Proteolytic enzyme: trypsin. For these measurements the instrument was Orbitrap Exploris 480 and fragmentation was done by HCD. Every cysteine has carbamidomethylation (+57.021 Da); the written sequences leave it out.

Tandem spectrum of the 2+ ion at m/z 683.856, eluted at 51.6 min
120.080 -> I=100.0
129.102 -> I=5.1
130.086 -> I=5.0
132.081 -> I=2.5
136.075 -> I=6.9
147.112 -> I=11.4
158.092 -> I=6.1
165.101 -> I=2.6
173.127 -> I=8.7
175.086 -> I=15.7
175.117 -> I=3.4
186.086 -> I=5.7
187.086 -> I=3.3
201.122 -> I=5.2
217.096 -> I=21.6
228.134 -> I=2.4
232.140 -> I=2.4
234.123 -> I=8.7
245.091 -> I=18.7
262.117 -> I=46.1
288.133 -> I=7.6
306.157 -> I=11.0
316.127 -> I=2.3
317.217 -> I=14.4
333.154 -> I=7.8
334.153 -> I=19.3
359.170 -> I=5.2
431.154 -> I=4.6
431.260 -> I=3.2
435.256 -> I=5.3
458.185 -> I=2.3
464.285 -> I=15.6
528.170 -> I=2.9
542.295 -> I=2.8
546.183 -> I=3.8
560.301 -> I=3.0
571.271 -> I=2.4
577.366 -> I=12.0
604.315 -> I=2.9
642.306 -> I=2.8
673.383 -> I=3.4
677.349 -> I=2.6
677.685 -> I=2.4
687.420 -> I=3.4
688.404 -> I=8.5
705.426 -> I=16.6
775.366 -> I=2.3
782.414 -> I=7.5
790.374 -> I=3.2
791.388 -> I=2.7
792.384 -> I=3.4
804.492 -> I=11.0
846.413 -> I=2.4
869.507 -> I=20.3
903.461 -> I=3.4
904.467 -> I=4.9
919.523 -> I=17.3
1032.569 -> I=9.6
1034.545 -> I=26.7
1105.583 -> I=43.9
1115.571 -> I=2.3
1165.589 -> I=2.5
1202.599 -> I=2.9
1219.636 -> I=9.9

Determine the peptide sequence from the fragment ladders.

A precursor at m/z 683.856 with charge 2+ means a neutral mass of 1365.697 Da.

Reading from the C-terminal end, the y series starts at water plus a proton (19.018):
y1 147.112: +128.094 = K
y3 317.217: +170.105 = a gap (could be A + V, or G + L/I, in either order)
y4 464.285: +147.068 = F
y5 577.366: +113.081 = L/I
y6 705.426: +128.060 = Q
y7 804.492: +99.066 = V
y8 919.523: +115.031 = D
y9 1034.545: +115.022 = D
y10 1105.583: +71.038 = A
y11 1219.636: +114.053 = N
From the end of the y ladder to the whole peptide (MH+): 147.07 = F

From the N-terminus, the b series, with one proton (1.007) as its origin:
b2 262.117: +261.110 = a gap (could be F + N, in either order)
b3 333.154: +71.037 = A

That gives FNADDVQLF<gap 170.105>K; these steps do not settle the rest. L = Leu or Ile.

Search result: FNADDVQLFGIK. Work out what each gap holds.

The gap of 170.105 is GI, calculated 170.106.
Total: 1365.693 Da calculated, 1365.697 Da from the precursor.

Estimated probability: 99%
Ion assignments: 120.080 -> Imm-F, 129.102 -> y1-H2O, 130.086 -> y1-NH3, 147.112 -> y1, 158.092 -> int(NA-CO), 186.086 -> int(NA), 228.134 -> int(VQ), 234.123 -> a2, 245.091 -> b2-NH3, 262.117 -> b2, 316.127 -> b3-NH3, 317.217 -> y3, 333.154 -> b3, 431.154 -> b4-NH3, 431.260 -> int(LFGI), 458.185 -> int(DDVQ), 464.285 -> y4, 546.183 -> b5-NH3, 577.366 -> y5, 688.404 -> y6-NH3, 705.426 -> y6, 804.492 -> y7, 919.523 -> y8, 1034.545 -> y9, 1105.583 -> y10, 1219.636 -> y11